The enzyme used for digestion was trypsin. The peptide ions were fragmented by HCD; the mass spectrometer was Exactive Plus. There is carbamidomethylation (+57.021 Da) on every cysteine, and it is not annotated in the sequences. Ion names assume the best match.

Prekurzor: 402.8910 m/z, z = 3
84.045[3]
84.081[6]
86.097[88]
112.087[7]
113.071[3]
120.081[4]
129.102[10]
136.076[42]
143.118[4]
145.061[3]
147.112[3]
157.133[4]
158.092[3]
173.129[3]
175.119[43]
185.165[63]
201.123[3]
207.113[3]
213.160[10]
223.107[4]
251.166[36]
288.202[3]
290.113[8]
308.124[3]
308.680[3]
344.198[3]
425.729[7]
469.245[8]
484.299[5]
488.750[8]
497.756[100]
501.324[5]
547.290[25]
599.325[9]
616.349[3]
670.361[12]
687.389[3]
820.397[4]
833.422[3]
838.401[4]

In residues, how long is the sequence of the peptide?
The peptide has 11 residues.

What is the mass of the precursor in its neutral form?
1205.651 Da, the result of (m/z minus 1.00728) times 3.

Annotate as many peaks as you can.
- y1 +R, 175.119
- y4 +AVR, 501.324
- y4++, 251.166
- y5 +D, 616.349
- y5++, 308.680
- y6 +A, 687.389
- y6++, 344.198
- y7++ +Y, 425.729
- y8++ +S, 469.245
- y9++ +G, 497.756
- y10++ +V, 547.290
- b2 +LV, 213.160
- y1-NH3, 158.092
- y4-NH3, 484.299
- y5-NH3, 599.325
- y6-NH3, 670.361
- y7-NH3, 833.422
- y9-H2O++, 488.750
- a2, 185.165
- internal-GS, 145.061
- internal-GSY-H2O, 290.113
- internal-GSY, 308.124
- L/I immonium, 86.097
- R-NH3 immonium, 112.087
- Y immonium, 136.076

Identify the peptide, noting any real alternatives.
LVGSYADAVRR 99%